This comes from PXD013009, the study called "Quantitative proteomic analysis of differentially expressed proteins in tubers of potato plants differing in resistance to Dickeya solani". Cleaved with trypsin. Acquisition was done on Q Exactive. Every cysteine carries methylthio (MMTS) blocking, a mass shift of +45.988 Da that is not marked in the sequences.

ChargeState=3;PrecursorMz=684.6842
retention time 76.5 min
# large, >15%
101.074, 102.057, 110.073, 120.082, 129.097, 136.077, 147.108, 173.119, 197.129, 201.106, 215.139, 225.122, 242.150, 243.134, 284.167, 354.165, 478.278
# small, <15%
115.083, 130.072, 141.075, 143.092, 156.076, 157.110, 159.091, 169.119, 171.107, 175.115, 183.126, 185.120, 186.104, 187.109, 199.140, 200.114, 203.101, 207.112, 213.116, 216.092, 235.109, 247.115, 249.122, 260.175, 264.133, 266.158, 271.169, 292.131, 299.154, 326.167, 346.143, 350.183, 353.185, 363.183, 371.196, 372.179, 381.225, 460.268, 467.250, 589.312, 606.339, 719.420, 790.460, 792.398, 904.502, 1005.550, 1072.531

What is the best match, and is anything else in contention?
ELELQYAAETNALQPPHK (very strong)

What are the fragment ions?
a1 (102.057) | Imm-H (110.073) | Imm-Y (136.077) | internal YA-CO (207.112) | a2 (215.139) | b2-H2O (225.122) | internal YA (235.109) | internal LQ (242.150) | b2 (243.134) | internal QY-CO (264.133) | internal QY (292.131) | internal ELQ-H2O (353.185) | b3-H2O (354.165) | internal ELQ (371.196) | b3 (372.179) | y3 (381.225) | y4-H2O (460.268) | b4-H2O (467.250) | y4 (478.278) | y5-NH3 (589.312) | y5 (606.339) | y6 (719.420) | y7 (790.460) | y8 (904.502) | y9 (1005.550)

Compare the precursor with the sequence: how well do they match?
The mass error is -0.8 ppm, as the calculated m/z is 684.6847.

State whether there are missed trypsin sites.
No missed cleavages.

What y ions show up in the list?
y3, y4, y5, y6, y7, y8 and y9.